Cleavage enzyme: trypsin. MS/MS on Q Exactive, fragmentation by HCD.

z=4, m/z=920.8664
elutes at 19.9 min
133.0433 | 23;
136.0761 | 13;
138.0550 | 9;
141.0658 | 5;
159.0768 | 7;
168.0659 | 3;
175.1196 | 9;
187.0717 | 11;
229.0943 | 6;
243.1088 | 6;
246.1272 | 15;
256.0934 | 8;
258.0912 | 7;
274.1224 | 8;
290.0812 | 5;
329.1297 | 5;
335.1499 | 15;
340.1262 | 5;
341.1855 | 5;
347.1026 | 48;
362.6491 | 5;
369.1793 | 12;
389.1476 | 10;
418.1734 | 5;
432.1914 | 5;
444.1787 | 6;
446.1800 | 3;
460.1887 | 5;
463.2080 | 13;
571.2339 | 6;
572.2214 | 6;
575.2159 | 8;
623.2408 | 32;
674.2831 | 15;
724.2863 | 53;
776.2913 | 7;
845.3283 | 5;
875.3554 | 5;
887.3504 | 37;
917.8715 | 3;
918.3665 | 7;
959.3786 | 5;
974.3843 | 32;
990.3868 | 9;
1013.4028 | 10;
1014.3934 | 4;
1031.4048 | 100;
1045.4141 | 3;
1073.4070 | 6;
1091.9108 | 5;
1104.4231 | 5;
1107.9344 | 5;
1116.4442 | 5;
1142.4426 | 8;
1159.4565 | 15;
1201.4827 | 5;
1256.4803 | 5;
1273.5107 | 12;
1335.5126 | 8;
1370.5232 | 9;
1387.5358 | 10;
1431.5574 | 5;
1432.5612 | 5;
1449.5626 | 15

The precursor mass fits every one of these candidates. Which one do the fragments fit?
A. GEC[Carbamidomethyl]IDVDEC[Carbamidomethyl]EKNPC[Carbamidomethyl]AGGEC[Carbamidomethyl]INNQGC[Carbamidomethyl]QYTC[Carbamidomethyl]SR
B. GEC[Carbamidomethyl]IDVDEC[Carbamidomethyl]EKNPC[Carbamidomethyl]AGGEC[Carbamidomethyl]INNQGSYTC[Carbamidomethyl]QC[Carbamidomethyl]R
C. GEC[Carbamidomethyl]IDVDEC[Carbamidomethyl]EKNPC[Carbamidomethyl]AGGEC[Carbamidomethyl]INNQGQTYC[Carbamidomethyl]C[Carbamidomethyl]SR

Option: B; peptide: GEC[Carbamidomethyl]IDVDEC[Carbamidomethyl]EKNPC[Carbamidomethyl]AGGEC[Carbamidomethyl]INNQGSYTC[Carbamidomethyl]QC[Carbamidomethyl]R.

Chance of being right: 99%
Labelled peaks:
133.0433  imm(C(cam))
136.0761  imm(Y)
159.0768  a2
175.1196  y1
187.0717  b2
229.0943  internal NN
243.1088  internal NQ
246.1272  internal C[Carbamidomethyl]I-CO
258.0912  internal PC[Carbamidomethyl]
274.1224  internal C[Carbamidomethyl]I
290.0812  internal EC[Carbamidomethyl]
329.1297  internal PC[Carbamidomethyl]A
335.1499  y2
347.1026  b3
362.6491  y5(2+)
389.1476  internal C[Carbamidomethyl]ID
418.1734  internal C[Carbamidomethyl]EK
432.1914  a4
444.1787  y6(2+)
446.1800  y3-NH3
460.1887  b4
463.2080  y3
571.2339  y9-H2O(2+)
575.2159  b5
623.2408  y4
674.2831  b6
724.2863  y5
845.3283  b14-NH3(2+)
887.3504  y6
917.8715  b16(2+)
918.3665  b8
974.3843  y7
1013.4028  y8-H2O
1014.3934  y8-NH3
1031.4048  y8
1107.9344  y19-NH3(2+)
1116.4442  y19(2+)
1142.4426  y9-NH3
1159.4565  y9
1256.4803  y10-NH3
1273.5107  y10
1335.5126  b11
1370.5232  y11-NH3
1387.5358  y11
1431.5574  b12-H2O
1432.5612  b12-H2O isotope
1449.5626  b12